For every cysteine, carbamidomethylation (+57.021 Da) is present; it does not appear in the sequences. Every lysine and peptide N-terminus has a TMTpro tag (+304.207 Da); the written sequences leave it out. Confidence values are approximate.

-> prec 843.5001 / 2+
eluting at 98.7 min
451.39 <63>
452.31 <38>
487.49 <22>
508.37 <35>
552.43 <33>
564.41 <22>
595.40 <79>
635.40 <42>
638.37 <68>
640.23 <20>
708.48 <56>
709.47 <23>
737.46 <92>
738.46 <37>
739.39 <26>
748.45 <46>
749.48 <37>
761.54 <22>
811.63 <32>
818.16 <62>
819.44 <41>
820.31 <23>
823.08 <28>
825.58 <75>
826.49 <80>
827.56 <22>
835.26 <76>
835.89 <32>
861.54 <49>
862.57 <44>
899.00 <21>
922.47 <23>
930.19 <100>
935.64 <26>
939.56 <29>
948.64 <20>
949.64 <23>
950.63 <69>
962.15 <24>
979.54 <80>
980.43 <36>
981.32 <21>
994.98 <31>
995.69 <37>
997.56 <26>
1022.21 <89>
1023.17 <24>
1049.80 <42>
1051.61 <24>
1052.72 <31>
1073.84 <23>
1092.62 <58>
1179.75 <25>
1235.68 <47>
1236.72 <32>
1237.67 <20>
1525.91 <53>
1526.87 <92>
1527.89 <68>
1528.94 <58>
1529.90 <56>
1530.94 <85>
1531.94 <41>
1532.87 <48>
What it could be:
  CGILISWTK: 0.99
PTMs: only the fixed ones; Molecular formula: C65[13C]14H130N14[15N]4O19S; Calculated mass: 1684.9831 Da; Precursor error: +1.5 ppm; Share of listed intensity explained: 17%; From protein: Hexokinase-1 (Hk1, P05708); Location: 613-621; Taxon: Rattus norvegicus; Termini: one end was not made by the enzyme; Residues the ladder does not order: C1-I3
Identified fragments:
451.39 <63> y1
452.31 <38> unknown
487.49 <22> unknown
508.37 <35> unknown
552.43 <33> y2
564.41 <22> unknown
595.40 <79> unknown
635.40 <42> b3
638.37 <68> unknown
640.23 <20> unknown
708.48 <56> unknown
709.47 <23> unknown
737.46 <92> unknown
738.46 <37> y3
739.39 <26> unknown
748.45 <46> b4
749.48 <37> unknown
761.54 <22> unknown
811.63 <32> unknown
818.16 <62> unknown
819.44 <41> unknown
820.31 <23> unknown
823.08 <28> unknown
825.58 <75> y4
826.49 <80> unknown
827.56 <22> unknown
835.26 <76> unknown
835.89 <32> unknown
861.54 <49> b5
862.57 <44> unknown
899.00 <21> unknown
922.47 <23> unknown
930.19 <100> unknown
935.64 <26> unknown
939.56 <29> unknown
948.64 <20> b6
949.64 <23> unknown
950.63 <69> unknown
962.15 <24> unknown
979.54 <80> unknown
980.43 <36> unknown
981.32 <21> unknown
994.98 <31> unknown
995.69 <37> unknown
997.56 <26> unknown
1022.21 <89> unknown
1023.17 <24> unknown
1049.80 <42> unknown
1051.61 <24> y6
1052.72 <31> unknown
1073.84 <23> unknown
1092.62 <58> unknown
1179.75 <25> unknown
1235.68 <47> b8
1236.72 <32> b8 M+1
1237.67 <20> unknown
1525.91 <53> unknown
1526.87 <92> unknown
1527.89 <68> unknown
1528.94 <58> unknown
1529.90 <56> unknown
1530.94 <85> unknown
1531.94 <41> unknown
1532.87 <48> unknown

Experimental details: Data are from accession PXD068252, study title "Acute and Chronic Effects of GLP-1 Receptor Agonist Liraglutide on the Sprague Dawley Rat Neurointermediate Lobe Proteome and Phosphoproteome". Source organism: Rattus norvegicus. Sample details: material: neurointermediate lobe of pituitary; strain: Sprague Dawley; fraction: 10. Proteins were digested with trypsin. Acquisition: CID on Orbitrap Fusion Lumos. MS2 resolution: low (0.5 m/z tolerance).